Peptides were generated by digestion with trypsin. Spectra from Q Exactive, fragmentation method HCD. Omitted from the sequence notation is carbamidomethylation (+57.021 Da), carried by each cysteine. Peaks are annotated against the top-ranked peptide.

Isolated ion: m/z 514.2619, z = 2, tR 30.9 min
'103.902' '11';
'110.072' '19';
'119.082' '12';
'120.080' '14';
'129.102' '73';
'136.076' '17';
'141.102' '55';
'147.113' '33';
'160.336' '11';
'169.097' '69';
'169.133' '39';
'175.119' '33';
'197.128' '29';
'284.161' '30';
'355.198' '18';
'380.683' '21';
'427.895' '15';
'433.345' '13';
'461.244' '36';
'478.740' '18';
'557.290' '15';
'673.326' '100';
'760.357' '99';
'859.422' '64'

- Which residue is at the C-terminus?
  Residue: arginine (R).

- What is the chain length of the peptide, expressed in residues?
  The peptide has 10 residues.

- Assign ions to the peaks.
  a2 (141.102), b2 (169.097), PV-CO internal (169.133), y1 (175.119), PV internal (197.128), PVS internal (284.161), b4 (355.198), y7 2+ (380.683), y4 (461.244), y9 2+ (478.740), y6 (673.326), y7 (760.357), y8 (859.422)

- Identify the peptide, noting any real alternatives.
  APVSPDSAQR (0.99)